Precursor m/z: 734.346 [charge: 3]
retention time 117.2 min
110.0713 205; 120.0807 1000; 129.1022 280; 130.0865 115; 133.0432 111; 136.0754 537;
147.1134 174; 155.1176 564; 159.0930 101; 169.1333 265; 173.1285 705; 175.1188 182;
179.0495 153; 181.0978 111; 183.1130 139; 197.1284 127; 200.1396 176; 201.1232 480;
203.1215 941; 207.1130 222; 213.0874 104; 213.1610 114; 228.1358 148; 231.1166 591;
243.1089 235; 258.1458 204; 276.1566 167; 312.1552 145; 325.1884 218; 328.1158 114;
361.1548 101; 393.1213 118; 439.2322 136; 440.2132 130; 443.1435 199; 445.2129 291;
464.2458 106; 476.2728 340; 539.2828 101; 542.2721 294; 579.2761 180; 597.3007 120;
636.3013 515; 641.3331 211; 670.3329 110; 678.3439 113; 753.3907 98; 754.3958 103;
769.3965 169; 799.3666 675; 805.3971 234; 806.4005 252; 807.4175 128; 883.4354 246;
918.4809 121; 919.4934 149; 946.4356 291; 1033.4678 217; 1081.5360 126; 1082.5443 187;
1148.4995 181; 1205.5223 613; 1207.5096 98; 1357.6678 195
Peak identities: 147.1134 is y1 | 276.1566 is y2 | 476.2728 is y4 | 636.3013 is y5 | 799.3666 is y6 | 946.4356 is y7 | 1033.4678 is y8 | 1148.4995 is y9 | 1205.5223 is y10 | 231.1166 is b2 | 445.2129 is b4 | 641.3331 is b6 | 769.3965 is b7 | 883.4354 is b8 | 129.1022 is y1-H2O | 130.0865 is y1-NH3 | 258.1458 is y2-H2O | 203.1215 is a2 | 169.1333 is PV-CO internal | 173.1285 is SI-CO internal | 183.1130 is SI-H2O internal | 197.1284 is PV internal | 200.1396 is VQ-CO internal | 201.1232 is SI internal | 213.0874 is DP internal | 228.1358 is VQ internal | 243.1089 is QN internal | 312.1552 is VDP internal | 325.1884 is PVQ internal | 361.1548 is C[Carbamidomethyl]SI internal | 439.2322 is PVQN internal | 440.2132 is DPVQ internal | 120.0807 is imm F | 133.0432 is imm C(cam) | 136.0754 is imm Y
Candidate sequences:
- VMVDPVQNLGDSFYC[Carbamidomethyl]SIEK | 99%
Chemical formula: C96H149N23O32S2
Monoisotopic mass: 2200.0180 Da
Explained intensity: 70%
Bonds covered: 14 of 18
Protein: FRAS1-related extracellular matrix protein 2 (FREM2, Q5SZK8)
Position in protein: 2898-2916
Precursor neutral mass: 2200.016 Da
Stretches of unproven order: V1-M2, V3-D4, P5-V6, S16-I17

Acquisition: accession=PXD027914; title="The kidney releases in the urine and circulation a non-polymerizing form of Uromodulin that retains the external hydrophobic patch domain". Sample from Homo sapiens. Conditions of this sample: material: urine; method: Orbitrap Exploris 480, FAIMS 3 compensation voltages, 180 min gradient. Proteolytic enzyme: trypsin. MS2 fragmentation method: HCD.